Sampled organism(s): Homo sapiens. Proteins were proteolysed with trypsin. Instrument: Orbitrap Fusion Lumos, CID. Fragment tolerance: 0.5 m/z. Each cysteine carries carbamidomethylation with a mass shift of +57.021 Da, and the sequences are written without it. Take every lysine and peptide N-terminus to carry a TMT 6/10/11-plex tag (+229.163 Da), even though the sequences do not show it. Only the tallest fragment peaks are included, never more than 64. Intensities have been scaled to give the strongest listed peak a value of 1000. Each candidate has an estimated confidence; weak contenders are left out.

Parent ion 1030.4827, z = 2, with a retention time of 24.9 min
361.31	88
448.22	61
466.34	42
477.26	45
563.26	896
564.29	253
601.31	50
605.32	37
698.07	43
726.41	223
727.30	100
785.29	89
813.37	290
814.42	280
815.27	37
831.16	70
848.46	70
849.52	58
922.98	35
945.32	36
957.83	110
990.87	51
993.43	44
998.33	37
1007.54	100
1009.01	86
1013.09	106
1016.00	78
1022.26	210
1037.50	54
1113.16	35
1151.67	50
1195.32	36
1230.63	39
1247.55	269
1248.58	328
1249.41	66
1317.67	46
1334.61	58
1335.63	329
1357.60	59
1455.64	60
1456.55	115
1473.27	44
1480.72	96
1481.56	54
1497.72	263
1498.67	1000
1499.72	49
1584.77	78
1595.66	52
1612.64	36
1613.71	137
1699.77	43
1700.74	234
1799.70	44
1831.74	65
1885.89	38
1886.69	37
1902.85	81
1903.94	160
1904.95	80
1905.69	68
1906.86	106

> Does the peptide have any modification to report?
Negative.

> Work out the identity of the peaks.
477.26 (y4), 605.32 (y5), 848.46 (y8), 1247.55 (y12), 1334.61 (y13), 1497.72 (y14), 1612.64 (y15), 1699.77 (y16), 361.31 (b1), 448.22 (b2), 563.26 (b3), 726.41 (b4), 813.37 (b5), 1455.64 (b12), 1885.89 (b16), 466.34 (y9-H2O++), 1230.63 (y12-NH3), 1317.67 (y13-NH3), 1480.72 (y14-NH3), 1595.66 (y15-NH3), 1007.54 (b7-NH3), 785.29 (a5), 1022.26 (precursor-NH3++), 564.29 (b3 iso1), 727.30 (b4 iso1), 1481.56 (y14-NH3 iso1), 1886.69 (b16 iso1)

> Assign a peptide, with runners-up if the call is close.
MSDYSPNSTGSVQNTSR (confidence 99%)

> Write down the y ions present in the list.
y4, y5, y8, y12, y13, y14, y15 and y16.

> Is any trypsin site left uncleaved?
There are none.

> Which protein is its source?
3'-5' RNA nuclease TATDN2 (TATDN2, Q93075), residues 416 to 432.